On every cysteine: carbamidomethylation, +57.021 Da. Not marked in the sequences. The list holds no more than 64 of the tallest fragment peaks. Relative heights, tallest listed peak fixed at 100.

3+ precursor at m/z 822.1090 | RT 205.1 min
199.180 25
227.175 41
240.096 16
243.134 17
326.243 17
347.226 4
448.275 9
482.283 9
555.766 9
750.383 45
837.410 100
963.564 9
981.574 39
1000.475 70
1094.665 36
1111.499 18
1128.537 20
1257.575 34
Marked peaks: 347.23 y3 +TVK; 448.28 y4 +T; 750.38 y7 +GNM; 837.41 y8 +S; 1000.48 y9 +Y; 1128.54 y10 +Q; 1257.58 y11 +E; 227.18 b2 +LL; 326.24 b3 +V; 981.57 b9; 1094.67 b10 +L; 1111.50 y10-NH3; 555.77 y10-H2O(2+); 963.56 b9-H2O; 199.18 a2; 243.13 int. LE
First choice: LLVLQQQSALLEQYSGNMTTVK
Estimated confidence: 99%
Close rivals: none close
Calculated monoisotopic mass: 2463.3043 Da
Error: +0.3 ppm
Intensity explained: 95%
Observed mass: 2463.305 Da

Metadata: organism=Pseudomonas putida KT2440. Sample details: strain: PaW85 (KT2440 isogenic); material: whole cells; genotype: wild type; medium: M9 glucose + casamino acids; time: mid-log phase. The protease here was trypsin. Which instrument? LTQ Orbitrap XL.